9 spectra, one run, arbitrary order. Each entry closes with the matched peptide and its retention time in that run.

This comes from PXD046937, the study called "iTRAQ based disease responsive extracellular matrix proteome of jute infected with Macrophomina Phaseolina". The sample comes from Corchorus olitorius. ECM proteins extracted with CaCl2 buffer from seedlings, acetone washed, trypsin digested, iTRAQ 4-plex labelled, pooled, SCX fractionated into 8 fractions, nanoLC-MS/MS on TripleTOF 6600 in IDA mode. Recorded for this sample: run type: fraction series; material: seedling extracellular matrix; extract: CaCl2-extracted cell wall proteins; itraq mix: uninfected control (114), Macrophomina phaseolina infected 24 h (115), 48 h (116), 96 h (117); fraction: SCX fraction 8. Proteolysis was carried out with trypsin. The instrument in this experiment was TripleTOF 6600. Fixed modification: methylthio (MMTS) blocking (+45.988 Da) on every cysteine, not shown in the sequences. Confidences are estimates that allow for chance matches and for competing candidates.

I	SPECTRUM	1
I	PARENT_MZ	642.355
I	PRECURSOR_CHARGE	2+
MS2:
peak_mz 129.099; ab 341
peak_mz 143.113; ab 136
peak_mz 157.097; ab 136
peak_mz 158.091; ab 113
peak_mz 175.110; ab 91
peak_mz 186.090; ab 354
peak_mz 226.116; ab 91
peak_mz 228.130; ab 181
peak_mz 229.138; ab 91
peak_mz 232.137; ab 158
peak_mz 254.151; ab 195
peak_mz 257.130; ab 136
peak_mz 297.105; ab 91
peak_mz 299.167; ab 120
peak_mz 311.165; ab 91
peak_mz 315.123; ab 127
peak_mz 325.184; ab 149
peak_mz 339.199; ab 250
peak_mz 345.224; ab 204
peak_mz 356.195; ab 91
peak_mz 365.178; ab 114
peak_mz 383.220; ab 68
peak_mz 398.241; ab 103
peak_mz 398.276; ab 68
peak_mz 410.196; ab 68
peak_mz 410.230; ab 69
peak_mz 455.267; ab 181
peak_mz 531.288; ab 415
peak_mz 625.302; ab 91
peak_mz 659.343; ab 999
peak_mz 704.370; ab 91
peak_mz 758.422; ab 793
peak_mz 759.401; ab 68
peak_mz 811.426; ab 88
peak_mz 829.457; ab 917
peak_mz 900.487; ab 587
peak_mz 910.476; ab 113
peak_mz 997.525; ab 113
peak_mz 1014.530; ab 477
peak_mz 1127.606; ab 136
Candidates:
1. GVLNAAVQGELGR (very high, 99%)
Fragment matches:
a2	129.099
b2	157.097
y1-17	158.091
internal NA	186.090
internal LN	228.130
y2	232.137
internal LNA	299.167
y3	345.224
internal NAAV	356.195
internal VLNA	398.241
b5	455.267
y5	531.288
y6	659.343
y7	758.422
y8-18	811.426
y8	829.457
y9	900.487
y10-17	997.525
y10	1014.530
y11	1127.606
Retention time: 16.6 min

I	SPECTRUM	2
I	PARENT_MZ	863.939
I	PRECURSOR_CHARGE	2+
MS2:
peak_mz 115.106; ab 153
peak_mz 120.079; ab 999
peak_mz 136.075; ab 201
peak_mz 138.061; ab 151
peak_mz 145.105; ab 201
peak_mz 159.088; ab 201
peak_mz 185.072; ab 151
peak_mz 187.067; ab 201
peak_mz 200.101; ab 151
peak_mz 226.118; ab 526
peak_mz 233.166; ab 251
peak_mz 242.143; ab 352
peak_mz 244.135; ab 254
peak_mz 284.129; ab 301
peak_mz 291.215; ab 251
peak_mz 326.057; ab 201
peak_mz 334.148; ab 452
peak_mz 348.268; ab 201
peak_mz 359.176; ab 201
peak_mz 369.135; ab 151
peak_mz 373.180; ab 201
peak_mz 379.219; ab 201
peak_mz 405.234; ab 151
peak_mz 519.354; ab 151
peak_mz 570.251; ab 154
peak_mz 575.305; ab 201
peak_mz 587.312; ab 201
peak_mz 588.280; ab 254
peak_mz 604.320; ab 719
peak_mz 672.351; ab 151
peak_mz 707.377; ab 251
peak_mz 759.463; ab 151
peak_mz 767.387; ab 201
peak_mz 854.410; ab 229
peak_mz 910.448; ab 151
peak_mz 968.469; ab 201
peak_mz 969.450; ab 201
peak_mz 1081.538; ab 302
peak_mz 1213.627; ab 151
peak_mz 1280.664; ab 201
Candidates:
1. DAFLQALNSYPQFGR (very high, 99%)
Fragment matches:
imm. F	120.079
imm. Y	136.075
b2	187.067
internal QA	200.101
internal PQ	226.118
b3	334.148
y3	379.219
b5	575.305
y5-17	587.312
y5	604.320
y6	767.387
y7	854.410
y8	968.469
y9	1081.538
y11	1280.664
Retention time: 37.0 min

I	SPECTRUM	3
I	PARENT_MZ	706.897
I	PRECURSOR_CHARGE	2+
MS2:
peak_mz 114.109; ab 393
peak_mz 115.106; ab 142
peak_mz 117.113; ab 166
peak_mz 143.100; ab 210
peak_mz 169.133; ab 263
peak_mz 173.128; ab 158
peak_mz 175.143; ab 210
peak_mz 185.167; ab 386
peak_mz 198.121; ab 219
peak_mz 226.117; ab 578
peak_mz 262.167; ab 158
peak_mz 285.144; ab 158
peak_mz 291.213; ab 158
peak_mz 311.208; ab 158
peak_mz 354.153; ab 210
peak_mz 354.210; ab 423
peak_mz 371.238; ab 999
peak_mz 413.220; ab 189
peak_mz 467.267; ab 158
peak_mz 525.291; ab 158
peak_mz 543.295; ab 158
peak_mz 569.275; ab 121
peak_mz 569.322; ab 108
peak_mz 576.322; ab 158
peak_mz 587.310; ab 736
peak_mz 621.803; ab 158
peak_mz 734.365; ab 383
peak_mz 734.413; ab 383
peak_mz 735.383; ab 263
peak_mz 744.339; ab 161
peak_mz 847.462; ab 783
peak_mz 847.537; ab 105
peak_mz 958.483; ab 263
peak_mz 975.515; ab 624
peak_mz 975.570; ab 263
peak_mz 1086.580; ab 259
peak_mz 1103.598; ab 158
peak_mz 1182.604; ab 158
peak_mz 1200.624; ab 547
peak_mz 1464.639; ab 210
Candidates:
1. VLPQQLFSEPVR (very high, 99%)
Fragment matches:
a2	185.167
internal PQ-28	198.121
internal PQ	226.117
y3-17	354.210
y3	371.238
y9-18^2	543.295
y5	587.310
y6	734.365
y7	847.462
y8-17	958.483
y8	975.515
y10-18	1182.604
y10	1200.624
Retention time: 23.7 min

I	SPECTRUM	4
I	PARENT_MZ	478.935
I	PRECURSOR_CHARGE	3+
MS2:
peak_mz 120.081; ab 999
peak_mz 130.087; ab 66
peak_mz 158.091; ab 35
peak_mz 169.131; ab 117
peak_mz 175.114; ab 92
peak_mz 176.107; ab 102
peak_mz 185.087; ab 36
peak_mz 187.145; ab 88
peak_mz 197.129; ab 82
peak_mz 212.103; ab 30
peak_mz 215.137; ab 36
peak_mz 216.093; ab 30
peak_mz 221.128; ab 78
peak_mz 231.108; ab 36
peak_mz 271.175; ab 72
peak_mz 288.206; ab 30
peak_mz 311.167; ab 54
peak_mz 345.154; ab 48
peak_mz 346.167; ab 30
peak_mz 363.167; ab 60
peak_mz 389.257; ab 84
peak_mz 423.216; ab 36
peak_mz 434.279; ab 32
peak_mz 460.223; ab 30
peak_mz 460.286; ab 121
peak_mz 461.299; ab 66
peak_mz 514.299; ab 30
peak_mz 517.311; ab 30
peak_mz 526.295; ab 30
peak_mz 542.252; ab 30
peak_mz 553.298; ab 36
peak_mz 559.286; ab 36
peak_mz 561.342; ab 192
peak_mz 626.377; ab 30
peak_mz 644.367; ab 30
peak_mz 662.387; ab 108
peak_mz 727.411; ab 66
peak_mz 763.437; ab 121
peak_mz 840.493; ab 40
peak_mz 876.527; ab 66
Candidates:
1. FTNPVLTTTATLR (very high, 99%)
Fragment matches:
imm. F	120.081
y1-17	158.091
internal PV-28	169.131
y1	175.114
internal LT-28	187.145
internal PV	197.129
internal NP	212.103
internal LT	215.137
a2	221.128
b2-18	231.108
y2-17	271.175
y2	288.206
b3-18	345.154
b3	363.167
y3	389.257
b4	460.223
y4	460.286
b5-17	542.252
b5	559.286
y5	561.342
y12^2	644.367
y6	662.387
y7	763.437
y8	876.527
Retention time: 20.8 min

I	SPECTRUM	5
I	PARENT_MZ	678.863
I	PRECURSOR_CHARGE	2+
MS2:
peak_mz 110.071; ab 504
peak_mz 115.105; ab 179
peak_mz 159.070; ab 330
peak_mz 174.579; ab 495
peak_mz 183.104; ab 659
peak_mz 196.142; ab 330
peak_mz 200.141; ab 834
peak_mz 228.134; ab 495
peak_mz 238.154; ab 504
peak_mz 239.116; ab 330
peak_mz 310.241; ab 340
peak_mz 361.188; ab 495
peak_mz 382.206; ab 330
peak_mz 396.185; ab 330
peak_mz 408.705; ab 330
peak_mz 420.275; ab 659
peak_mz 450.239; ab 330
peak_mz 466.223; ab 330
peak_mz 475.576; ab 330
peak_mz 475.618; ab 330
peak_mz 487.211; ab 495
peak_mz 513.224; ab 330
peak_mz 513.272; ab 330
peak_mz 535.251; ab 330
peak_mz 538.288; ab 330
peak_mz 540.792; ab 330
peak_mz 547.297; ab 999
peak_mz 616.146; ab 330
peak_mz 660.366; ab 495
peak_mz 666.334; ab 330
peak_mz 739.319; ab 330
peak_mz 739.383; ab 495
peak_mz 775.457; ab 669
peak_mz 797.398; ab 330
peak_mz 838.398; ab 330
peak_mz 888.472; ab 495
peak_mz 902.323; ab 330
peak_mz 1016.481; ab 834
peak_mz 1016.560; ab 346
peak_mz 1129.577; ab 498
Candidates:
1. NLLGANNLPSSTR (very high, 99%)
Fragment matches:
a2	200.141
b2	228.134
y4	450.239
y5	547.297
y6	660.366
y8	888.472
y10	1016.481
y11	1129.577
Retention time: 12.1 min

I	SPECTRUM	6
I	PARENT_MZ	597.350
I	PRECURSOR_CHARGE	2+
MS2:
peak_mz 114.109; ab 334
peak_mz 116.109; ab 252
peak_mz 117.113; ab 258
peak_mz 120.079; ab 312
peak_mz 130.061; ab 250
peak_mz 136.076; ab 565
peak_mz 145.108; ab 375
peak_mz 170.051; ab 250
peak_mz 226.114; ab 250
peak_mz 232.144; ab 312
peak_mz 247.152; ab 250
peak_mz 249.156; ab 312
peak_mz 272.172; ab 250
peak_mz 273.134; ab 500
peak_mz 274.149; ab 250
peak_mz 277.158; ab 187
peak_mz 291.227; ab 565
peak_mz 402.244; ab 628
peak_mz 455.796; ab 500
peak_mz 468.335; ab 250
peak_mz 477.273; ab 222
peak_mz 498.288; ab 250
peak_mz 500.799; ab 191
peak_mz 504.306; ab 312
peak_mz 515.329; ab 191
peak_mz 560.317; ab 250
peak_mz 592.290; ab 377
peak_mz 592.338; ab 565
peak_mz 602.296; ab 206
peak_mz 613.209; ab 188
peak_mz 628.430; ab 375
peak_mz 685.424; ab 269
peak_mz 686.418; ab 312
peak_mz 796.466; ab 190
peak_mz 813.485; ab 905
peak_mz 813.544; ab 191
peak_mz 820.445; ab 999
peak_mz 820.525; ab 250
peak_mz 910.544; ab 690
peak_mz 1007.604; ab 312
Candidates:
1. SVPPQGLLGLGR (very high, 99%)
Fragment matches:
y2	232.144
y4	402.244
y5-17	498.288
y10^2	504.306
y5	515.329
y6	628.430
y7	685.424
y8-17	796.466
y8	813.485
y9	910.544
y10	1007.604
Retention time: 19.9 min

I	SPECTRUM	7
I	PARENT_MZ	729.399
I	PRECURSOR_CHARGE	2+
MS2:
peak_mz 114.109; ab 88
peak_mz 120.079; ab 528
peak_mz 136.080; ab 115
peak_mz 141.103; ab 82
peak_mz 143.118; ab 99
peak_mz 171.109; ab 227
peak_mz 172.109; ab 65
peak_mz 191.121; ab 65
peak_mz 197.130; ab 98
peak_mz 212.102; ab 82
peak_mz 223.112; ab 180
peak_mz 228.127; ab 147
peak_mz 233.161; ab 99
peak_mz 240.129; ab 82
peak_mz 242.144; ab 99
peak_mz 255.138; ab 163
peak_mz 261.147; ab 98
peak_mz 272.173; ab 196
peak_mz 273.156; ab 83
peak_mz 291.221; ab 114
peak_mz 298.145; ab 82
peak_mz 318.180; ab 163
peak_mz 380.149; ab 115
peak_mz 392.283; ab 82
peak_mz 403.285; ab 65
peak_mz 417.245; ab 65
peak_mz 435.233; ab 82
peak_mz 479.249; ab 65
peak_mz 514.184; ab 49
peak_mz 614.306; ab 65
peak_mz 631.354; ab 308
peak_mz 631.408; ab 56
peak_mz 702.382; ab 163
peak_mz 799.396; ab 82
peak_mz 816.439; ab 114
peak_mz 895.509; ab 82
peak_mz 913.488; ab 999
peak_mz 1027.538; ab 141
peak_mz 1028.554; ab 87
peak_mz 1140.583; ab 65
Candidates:
1. VAFLNPNAPVYPR (very high, 99%)
Fragment matches:
imm. F	120.079
a2	143.118
b2	171.109
b2 M+1	172.109
internal PV	197.130
internal NP	212.102
y2-17	255.138
y2	272.173
b3	318.180
y3	435.233
y5-17	614.306
y5	631.354
y6	702.382
y7-17	799.396
y7	816.439
y8	913.488
y9	1027.538
y9 M+1	1028.554
y10	1140.583
Retention time: 20.8 min

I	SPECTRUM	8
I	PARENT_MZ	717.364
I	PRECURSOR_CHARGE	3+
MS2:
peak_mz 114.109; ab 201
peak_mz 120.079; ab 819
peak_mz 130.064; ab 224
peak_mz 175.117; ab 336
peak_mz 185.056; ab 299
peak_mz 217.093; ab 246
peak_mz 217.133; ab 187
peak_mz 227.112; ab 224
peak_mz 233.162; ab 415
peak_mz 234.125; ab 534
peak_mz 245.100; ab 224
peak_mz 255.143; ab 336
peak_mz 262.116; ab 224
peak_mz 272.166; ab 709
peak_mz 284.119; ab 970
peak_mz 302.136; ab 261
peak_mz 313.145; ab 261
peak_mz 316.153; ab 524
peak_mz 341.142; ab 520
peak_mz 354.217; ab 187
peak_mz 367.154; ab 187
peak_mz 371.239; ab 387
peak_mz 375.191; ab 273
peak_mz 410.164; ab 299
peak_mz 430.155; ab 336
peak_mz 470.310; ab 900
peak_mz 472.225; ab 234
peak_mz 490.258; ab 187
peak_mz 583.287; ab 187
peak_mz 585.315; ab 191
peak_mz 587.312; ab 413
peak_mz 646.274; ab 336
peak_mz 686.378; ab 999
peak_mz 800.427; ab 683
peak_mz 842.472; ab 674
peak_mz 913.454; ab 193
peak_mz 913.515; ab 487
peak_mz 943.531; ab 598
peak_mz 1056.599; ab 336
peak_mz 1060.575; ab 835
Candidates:
1. DSVFPENSAFLTGVTDVVPR (very high, 99%)
Fragment matches:
imm. F	120.079
y1	175.117
b2-18	185.056
y2-17	255.143
y2	272.166
b3-18	284.119
b3	302.136
internal VTD	316.153
internal PEN	341.142
y3-17	354.217
y3	371.239
y4	470.310
y5	585.315
internal PENSAF	646.274
y6	686.378
y8	842.472
y9	943.531
y10	1056.599
Retention time: 40.1 min

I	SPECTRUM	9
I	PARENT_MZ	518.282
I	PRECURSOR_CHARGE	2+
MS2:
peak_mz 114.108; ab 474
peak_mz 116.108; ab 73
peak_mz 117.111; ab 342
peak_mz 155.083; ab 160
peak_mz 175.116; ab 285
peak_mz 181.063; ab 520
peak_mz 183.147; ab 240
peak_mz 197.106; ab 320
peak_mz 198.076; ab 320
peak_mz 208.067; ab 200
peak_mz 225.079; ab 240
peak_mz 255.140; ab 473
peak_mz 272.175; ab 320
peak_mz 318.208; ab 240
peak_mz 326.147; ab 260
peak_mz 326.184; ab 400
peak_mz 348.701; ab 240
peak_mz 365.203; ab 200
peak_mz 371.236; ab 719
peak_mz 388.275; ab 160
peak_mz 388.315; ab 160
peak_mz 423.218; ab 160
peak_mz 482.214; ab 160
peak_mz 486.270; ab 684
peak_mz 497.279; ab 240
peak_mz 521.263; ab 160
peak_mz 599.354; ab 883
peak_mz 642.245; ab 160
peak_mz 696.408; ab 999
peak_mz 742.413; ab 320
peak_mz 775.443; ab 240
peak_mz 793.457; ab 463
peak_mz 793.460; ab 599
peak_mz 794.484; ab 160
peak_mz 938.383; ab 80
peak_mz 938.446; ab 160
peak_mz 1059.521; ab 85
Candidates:
1. QNPPLDVPR (very high, 99%)
Fragment matches:
y1	175.116
y2-17	255.140
y2	272.175
y6^2	348.701
y3	371.236
internal PPLD	423.218
y4	486.270
y5	599.354
y6	696.408
y7-18	775.443
y7	793.457
Retention time: 8.0 min